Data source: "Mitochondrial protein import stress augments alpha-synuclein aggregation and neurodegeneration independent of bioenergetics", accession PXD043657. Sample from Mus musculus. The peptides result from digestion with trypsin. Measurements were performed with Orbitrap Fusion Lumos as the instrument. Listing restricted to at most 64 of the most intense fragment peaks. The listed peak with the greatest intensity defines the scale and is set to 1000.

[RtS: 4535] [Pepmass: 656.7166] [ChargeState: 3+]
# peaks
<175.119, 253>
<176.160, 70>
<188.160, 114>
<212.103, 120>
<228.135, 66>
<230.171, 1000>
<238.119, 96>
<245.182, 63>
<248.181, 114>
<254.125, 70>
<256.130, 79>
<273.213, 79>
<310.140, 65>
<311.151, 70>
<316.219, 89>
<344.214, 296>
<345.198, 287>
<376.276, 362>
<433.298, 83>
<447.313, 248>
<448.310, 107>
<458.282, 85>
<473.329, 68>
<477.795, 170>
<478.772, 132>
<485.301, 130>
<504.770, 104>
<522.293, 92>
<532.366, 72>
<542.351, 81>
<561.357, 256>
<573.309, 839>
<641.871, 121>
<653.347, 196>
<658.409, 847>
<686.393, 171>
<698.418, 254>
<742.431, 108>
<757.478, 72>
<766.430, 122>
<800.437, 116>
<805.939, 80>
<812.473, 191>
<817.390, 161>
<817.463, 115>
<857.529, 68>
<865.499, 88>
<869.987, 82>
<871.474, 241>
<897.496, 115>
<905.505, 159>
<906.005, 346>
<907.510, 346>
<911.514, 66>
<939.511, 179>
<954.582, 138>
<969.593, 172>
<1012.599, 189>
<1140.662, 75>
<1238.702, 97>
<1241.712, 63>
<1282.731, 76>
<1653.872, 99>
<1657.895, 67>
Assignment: [TMT6plex]-DLDINRPGTVPNAK[TMT6plex] (0.99)
PTMs: a TMT 6/10/11-plex tag on the N-terminus and a TMT 6/10/11-plex tag on K14; Chemical formula: C80[13C]8H148N22[15N]2O26; Precursor mass error: +3.8 ppm; Intensity explained: 52%; Backbone bonds with an ion: 11 of 13; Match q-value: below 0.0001
Interpreted peaks:
376.276 y1
447.313 y2
561.357 y3
658.409 y4
757.478 y5
1012.599 y8
641.871 y10++
698.418 y11++
812.473 y13++
345.198 b1
458.282 b2
573.309 b3
686.393 b4
800.437 b5
478.772 b6++
939.511 b6-NH3
212.103 int PN
228.135 int IN
238.119 int PGT-H2O
256.130 int PGT
230.171 whole tag